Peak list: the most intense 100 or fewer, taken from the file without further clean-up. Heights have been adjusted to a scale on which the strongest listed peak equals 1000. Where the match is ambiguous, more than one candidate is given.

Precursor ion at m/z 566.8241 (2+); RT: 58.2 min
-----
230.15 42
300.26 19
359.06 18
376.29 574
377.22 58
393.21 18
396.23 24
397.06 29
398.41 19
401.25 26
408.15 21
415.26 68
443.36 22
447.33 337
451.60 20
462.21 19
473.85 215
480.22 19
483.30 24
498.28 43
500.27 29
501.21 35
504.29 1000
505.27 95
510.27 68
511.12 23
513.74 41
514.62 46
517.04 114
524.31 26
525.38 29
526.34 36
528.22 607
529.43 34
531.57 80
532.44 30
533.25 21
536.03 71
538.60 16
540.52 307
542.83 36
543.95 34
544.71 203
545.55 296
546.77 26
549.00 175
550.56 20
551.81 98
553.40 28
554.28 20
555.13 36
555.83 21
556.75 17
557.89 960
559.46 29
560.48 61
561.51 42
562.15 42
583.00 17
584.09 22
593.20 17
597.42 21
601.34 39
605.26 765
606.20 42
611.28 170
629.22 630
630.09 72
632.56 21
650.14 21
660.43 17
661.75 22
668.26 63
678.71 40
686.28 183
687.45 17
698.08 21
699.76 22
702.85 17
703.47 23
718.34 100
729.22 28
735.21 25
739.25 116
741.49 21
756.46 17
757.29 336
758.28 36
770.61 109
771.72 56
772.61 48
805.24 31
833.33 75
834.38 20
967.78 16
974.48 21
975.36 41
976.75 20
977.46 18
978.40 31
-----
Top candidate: GELDLTGAK[TMT6plex] 0.99
Calculated mass: 1131.6338 Da; Precursor error: -0.2 ppm; Explained intensity: 67%; Bond coverage: 7 of 8; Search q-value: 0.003; Source protein: General transcription factor IIF subunit 2 (Gtf2f2, Q8R0A0); Location: 5-13; Protein's organism: Mus musculus; Observed mass: 1131.634 Da; Order not shown by the fragments: G1-E2
Fragment matches:
- 376.29: y1
- 377.22: y1 13C
- 397.06: b4-H2O
- 415.26: b4
- 447.33: y2
- 473.85: y7^2
- 504.29: y3
- 505.27: y3 13C
- 510.27: b5-H2O
- 511.12: b5-H2O 13C
- 528.22: b5
- 557.89: precursor-H2O^2
- 605.26: y4
- 606.20: y4 13C
- 611.28: b6-H2O
- 629.22: b6
- 630.09: b6 13C
- 668.26: b7-H2O
- 686.28: b7
- 687.45: b7 13C
- 718.34: y5
- 739.25: b8-H2O
- 757.29: b8
- 758.28: b8 13C
- 833.33: y6
- 834.38: y6 13C

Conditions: Organism: Mus musculus. Protease used: trypsin. Note that fragmentation was by CID. Fragment tolerance: 0.5 m/z.